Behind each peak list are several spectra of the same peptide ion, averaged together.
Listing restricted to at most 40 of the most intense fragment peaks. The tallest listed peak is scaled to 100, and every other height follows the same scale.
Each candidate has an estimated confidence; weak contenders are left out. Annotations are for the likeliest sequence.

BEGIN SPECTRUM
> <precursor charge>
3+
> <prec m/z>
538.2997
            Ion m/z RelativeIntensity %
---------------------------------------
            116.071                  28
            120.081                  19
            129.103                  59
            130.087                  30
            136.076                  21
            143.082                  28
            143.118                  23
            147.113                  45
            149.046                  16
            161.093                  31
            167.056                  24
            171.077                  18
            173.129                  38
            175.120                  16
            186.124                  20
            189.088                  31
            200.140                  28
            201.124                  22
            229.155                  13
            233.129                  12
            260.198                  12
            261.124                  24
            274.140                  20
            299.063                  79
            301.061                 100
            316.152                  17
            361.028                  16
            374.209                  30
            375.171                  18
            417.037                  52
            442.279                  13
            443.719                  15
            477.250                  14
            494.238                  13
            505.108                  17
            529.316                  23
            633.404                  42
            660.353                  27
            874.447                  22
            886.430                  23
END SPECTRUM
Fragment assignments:
  129.103 y1-H2O
  130.087 y1-NH3
  136.076 imm(Y)
  147.113 y1
  260.198 y2
  375.171 b6-NH3²⁺
  633.404 y5
Candidates:
  KWHEANLTPYLLK (90%)
PTMs: none; Elemental formula: C77H117N19O19; Bond coverage: 3 of 12

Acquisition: The sample was sourced from Escherichia coli. Peptide fragmentation: HCD.